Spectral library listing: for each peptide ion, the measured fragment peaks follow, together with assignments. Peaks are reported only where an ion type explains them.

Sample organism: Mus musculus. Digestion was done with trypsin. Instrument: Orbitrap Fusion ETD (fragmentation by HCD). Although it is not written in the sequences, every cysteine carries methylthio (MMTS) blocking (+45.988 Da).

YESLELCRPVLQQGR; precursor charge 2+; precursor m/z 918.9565
	136.075	5308 [imm(Y)]
	173.129	1266 [internal SL-CO]
	175.118	5241 [y1+]
	197.128	1167 [internal PV]
	201.123	1693 [internal SL]
	232.141	1241 [y2+]
	243.134	1885 [internal LE]
	265.118	2797 [a2+]
	293.113	3037 [b2+]
	360.196	1684 [y3+]
	362.135	1725 [b3-H2O+]
	380.145	3001 [b3+]
	488.257	1253 [y4+]
	601.346	1523 [y5+]
	608.328	5215 [y10++]
	729.401	1301 [y12++]
	772.906	9532 [y13++]
	780.435	1316 [y7-NH3+]
	797.463	10000 [y7+]
	909.959	3776 [prec-H2O++]
	910.451	8306 [prec-NH3++]
	936.534	1971 [y8-NH3+]
	1040.460	2780 [b8+]
	1085.538	6066 [y9-NH3+]
	1198.620	3904 [y10-NH3+]
	1236.555	1108 [b10+]
	1327.668	3158 [y11-NH3+]
	1349.643	1777 [b11+]
	1477.719	2041 [b12+]
	1527.785	1973 [y13-NH3+]
	1662.798	2077 [b14+]
Chance of being right: 0.99